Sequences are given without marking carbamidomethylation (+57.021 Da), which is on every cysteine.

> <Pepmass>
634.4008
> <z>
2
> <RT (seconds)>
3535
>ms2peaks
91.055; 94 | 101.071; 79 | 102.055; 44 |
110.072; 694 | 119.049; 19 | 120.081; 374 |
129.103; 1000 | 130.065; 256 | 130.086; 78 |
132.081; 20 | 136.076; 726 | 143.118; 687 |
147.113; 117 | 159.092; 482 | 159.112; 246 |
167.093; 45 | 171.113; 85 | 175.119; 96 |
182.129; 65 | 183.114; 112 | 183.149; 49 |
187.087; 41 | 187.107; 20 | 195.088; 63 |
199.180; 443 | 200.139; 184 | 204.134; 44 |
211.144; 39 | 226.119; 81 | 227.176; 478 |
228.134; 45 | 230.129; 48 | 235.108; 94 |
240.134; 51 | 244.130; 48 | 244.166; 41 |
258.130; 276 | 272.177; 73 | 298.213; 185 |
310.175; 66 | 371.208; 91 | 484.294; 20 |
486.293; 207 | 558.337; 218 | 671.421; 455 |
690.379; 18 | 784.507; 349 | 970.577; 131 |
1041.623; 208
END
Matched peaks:
y1-18 129.103
y1-17 130.086
y1 147.113
imm W 159.092
a2 199.180
b2 227.176
y2 244.166
b3 298.213
internal-LAW 371.208
b4 484.294
y5 558.337
y6 671.421
y7 784.507
y8 970.577
y9 1041.623
Rank 1: ILAWIISARPK
Confidence in the match: 99%
Alternative assignments: n/a
Modified residues: none
Formula: C61H102N16O13
Calculated monoisotopic mass: 1266.7812 Da
Precursor mass error: +4.6 ppm
Intensity explained: 46%
Cleavages seen: 7 of 10
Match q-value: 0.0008
Observed mass: 1266.787 Da

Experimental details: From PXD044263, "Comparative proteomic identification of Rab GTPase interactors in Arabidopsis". The biological material was derived from Arabidopsis thaliana. The sample: strain: Col-0; material: roots; treatment: naphthyl acetic acid; dose: 5 µM; time: 3 days after treatment (17 days growth); medium: 0.3x Murashige and Skoog, 1% sucrose, liquid; extract: anti-GFP co-immunoprecipitation of crosslinked microsomes. Proteolysis: trypsin. The peptides were measured on Q Exactive.